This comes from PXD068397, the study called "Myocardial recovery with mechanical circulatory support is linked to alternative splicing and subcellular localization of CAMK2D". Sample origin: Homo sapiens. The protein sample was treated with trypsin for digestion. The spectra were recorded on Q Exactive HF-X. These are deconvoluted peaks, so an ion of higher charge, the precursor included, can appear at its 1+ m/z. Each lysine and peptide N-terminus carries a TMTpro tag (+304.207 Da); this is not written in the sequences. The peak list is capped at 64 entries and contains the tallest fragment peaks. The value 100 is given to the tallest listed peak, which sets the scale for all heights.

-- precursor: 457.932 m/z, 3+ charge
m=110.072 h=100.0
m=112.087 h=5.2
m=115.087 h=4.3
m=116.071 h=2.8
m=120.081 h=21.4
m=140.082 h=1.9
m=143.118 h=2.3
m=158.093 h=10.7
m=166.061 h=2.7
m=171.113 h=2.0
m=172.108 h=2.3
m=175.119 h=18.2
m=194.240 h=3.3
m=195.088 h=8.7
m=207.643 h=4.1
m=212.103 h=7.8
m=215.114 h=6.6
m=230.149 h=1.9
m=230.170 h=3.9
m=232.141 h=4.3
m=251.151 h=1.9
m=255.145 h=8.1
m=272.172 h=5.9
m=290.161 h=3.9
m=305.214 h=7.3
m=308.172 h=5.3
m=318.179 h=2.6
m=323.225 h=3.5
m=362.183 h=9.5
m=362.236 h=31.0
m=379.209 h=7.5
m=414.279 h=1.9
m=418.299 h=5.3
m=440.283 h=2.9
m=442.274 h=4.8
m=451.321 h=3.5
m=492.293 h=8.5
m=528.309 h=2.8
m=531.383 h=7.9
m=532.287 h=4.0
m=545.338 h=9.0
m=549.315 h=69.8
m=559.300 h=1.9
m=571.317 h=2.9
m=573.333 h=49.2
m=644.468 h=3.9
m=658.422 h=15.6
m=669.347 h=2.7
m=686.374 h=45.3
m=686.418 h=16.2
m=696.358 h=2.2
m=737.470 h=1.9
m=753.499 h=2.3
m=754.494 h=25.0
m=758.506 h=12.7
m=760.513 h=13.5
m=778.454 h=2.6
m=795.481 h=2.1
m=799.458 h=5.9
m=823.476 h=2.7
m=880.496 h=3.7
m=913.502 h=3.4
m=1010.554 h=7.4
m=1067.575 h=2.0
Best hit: GPNLHGLFGR, probability 0.99
Modifications: only the fixed ones
Cleavages seen: 9 of 9
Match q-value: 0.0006
Cleavage: one end was not made by the enzyme
Stretches of unproven order: none
Peak assignments: 175.119 = y(1); 232.141 = y(2); 379.209 = y(3); 492.293 = y(4); 549.315 = y(5); 686.374 = y(6); 799.458 = y(7); 913.502 = y(8); 1010.554 = y(9); 362.236 = b(1); 573.333 = b(3); 686.418 = b(4); 823.476 = b(5); 880.496 = b(6); 158.093 = y(1)-NH3; 215.114 = y(2)-NH3; 362.183 = y(3)-NH3; 532.287 = y(5)-NH3; 669.347 = y(6)-NH3; 545.338 = a(3); 658.422 = a(4); 795.481 = a(5); 143.118 = internal GL-CO; 171.113 = internal GL; 195.088 = internal HG; 212.103 = internal PN; 251.151 = internal LH; 308.172 = internal LHG; 110.072 = imm H; 112.087 = imm R-NH3; 120.081 = imm F; 305.214 = cleaved tag